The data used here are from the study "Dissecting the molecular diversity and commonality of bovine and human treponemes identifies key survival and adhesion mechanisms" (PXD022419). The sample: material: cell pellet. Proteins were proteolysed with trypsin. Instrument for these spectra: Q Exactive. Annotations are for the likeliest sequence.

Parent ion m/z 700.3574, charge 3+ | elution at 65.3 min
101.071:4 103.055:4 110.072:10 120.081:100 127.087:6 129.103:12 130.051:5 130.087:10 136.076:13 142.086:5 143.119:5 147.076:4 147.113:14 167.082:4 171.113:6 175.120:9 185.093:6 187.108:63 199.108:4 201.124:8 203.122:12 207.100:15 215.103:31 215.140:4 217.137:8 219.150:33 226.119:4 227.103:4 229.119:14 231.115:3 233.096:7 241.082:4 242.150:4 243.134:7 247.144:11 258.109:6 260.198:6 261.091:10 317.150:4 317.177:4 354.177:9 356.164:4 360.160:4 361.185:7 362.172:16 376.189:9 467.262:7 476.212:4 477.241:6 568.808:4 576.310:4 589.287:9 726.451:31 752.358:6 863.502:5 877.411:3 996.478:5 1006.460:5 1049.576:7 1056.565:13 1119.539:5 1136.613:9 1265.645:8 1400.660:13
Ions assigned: 147.113 -> y1 +K | 260.198 -> y2 +I | 726.451 -> y6 | 1049.576 -> y9 +GEH | 1136.613 -> y10 +S | 568.808 -> y10++ | 1265.645 -> y11 +E | 215.103 -> b2 +DV | 362.172 -> b3 +F | 129.103 -> y1-H2O | 130.087 -> y1-NH3 | 187.108 -> a2 | 201.124 -> internal VE-CO | 215.140 -> internal LE-CO | 219.150 -> internal VF-CO | 226.119 -> internal PQ | 229.119 -> internal VE | 233.096 -> internal EM-CO | 242.150 -> internal QI | 243.134 -> internal LE | 247.144 -> internal VF | 261.091 -> internal EM | 354.177 -> internal PQQ | 360.160 -> internal VEM | 376.189 -> internal FVE | 467.262 -> internal PQQI | 101.071 -> immonium Q | 110.072 -> immonium H | 120.081 -> immonium F
Best candidate: DVFVEMLESGEHPQQIIK
Estimated probability: 0.99
Monoisotopic mass: 2098.0405 Da; Mass error: +4.7 ppm; Share of listed intensity explained: 67%; Backbone bonds with an ion: 8 of 17